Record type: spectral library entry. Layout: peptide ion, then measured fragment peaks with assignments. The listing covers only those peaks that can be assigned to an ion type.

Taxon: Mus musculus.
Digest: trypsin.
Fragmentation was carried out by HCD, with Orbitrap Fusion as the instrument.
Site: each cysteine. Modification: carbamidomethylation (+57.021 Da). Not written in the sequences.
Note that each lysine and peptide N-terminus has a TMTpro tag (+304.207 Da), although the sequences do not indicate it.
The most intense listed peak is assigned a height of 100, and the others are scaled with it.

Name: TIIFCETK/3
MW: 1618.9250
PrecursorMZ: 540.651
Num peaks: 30
102.055 5 Imm-E
120.081 67 Imm-F
262.086 7 int CE-CO
272.070 3 int CE-H2O
276.688 2 y2^2+
280.112 3 int FC-CO
290.081 10 int CE
305.216 8 tag ion
308.106 4 int FC
378.269 3 a1
406.264 38 b1
412.221 5 y4-H2O^2+
421.224 2 y4^2+
437.151 3 int FCE
451.322 54 y1
491.353 11 a2
501.338 11 b2-H2O
519.348 89 b2
534.359 4 y2-H2O
552.370 56 y2
604.438 15 a3
632.433 100 b3
663.402 13 y3-H2O
681.412 23 y3
751.507 8 a4
779.501 26 b4
823.433 5 y4-H2O
841.443 11 y4
939.538 3 b5
988.513 4 y5
Probability correct: 0.99

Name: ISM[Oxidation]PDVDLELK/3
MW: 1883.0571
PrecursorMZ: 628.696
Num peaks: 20
102.055 7 Imm-E
305.216 15 tag ion
312.156 8 int PDV
390.305 9 a1
418.300 25 b1
427.183 31 int PDVD
451.322 100 y1
487.321 11 b2-H2O
505.333 23 b2
564.407 54 y2
588.374 13 b3-CH4SO
634.360 8 b3-H2O
652.369 83 b3
693.450 29 y3
800.449 10 b5-CH4SO
806.536 9 y4
864.450 25 b5
921.560 14 y5
1014.545 13 b7-CH4SO
1078.543 22 b7
Probability correct: 0.99